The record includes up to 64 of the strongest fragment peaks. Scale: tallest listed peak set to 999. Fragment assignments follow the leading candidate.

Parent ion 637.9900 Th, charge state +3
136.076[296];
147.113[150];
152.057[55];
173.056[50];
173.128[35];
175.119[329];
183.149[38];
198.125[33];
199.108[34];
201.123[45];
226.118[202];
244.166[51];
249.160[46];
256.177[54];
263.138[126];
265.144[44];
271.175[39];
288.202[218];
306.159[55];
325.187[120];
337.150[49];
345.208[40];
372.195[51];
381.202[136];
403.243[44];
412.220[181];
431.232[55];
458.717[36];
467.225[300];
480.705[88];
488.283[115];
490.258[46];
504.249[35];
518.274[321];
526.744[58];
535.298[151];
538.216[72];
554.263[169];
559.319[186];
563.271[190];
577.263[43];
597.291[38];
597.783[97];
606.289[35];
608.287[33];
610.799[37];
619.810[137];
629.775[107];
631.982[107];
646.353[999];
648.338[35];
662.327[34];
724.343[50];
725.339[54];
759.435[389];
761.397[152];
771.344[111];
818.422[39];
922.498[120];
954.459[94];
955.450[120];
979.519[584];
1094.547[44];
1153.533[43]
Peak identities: y1 +R = 175.119, y2 +L = 288.202, y4 +AE = 488.283, y5 +A = 559.319, y6 +S = 646.353, y7 +I = 759.435, y8 +Y = 922.498, y9 +G = 979.519, y9++ = 490.258, y10 +N[Deamidated] = 1094.547, b2 +RV = 256.177, b3 +F = 403.243, b4 +D = 518.274, b6 +KD = 761.397, b6++ = 381.202, b7 +G = 818.422, b8++ +N[Deamidated] = 467.225, b10 +GY = 1153.533, b10++ = 577.263, y2-NH3 = 271.175, b6-H2O++ = 372.195, b8-NH3++ = 458.717, precursor-H2O+++ = 631.982, int DG = 173.056, int IS-CO = 173.128, int IS = 201.123, immonium Y = 136.076
Likeliest peptide: RVFDKDGN[Deamidated]GYISAAELR, probability 99%
PTMs: deamidation on N8
Theoretical neutral mass: 1910.9486 Da
Intensity explained: 61%
Measured neutral mass: 1910.948 Da
Residues the ladder does not order: R1-V2, K5-D6, A14-E15

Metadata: The sample was sourced from Homo sapiens. Sample details: material: saphenous vein tissue; clinical group: varicose vein; extract: 0.5 M NaCl extract. Fragmented using HCD.